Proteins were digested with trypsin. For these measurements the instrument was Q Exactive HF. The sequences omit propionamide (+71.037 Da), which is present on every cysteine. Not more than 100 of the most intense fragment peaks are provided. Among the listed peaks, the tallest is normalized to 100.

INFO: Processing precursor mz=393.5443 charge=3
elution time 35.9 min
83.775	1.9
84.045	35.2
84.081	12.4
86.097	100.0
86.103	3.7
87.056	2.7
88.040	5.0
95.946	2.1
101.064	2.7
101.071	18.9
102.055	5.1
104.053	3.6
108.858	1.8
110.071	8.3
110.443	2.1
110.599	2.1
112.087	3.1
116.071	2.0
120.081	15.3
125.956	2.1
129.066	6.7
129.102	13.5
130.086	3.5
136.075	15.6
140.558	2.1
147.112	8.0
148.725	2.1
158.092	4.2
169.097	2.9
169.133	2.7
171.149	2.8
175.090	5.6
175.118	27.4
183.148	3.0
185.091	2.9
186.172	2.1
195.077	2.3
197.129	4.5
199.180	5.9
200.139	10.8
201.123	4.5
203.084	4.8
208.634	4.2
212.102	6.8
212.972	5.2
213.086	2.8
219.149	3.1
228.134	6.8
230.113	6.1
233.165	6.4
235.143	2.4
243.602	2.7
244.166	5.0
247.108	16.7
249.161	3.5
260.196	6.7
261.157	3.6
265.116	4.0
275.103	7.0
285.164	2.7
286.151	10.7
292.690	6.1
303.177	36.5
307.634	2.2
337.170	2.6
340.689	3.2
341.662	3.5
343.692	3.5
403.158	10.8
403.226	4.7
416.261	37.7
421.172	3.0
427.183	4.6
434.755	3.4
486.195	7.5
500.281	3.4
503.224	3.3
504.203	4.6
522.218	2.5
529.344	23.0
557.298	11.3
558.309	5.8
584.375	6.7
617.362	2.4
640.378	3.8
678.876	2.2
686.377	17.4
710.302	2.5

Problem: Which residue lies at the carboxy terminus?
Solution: Arginine, symbol R.

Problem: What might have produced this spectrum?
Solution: EYQTQLIQR
Confidence in the match: 99%

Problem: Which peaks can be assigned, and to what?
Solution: 175.118 [y1], 303.177 [y2], 416.261 [y3], 208.634 [y3²⁺], 529.344 [y4], 421.172 [b3], 522.218 [b4], 158.092 [y1-NH3], 285.164 [y2-H2O], 286.151 [y2-NH3], 640.378 [y5-NH3], 434.755 [y7-H2O²⁺], 275.103 [b2-H2O], 403.158 [b3-H2O], 504.203 [b4-H2O], 102.055 [a1], 265.116 [a2], 212.102 [int. QT-H2O], 230.113 [int. QT], 84.045 [imm(E-H2O)], 86.097 [imm(L/I)], 101.071 [imm(Q)], 112.087 [imm(R-NH3)], 136.075 [imm(Y)]

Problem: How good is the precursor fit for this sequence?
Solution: Calc. m/z 393.5437, error +1.6 ppm.

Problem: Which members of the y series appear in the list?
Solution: y1, y2, y3 and y4.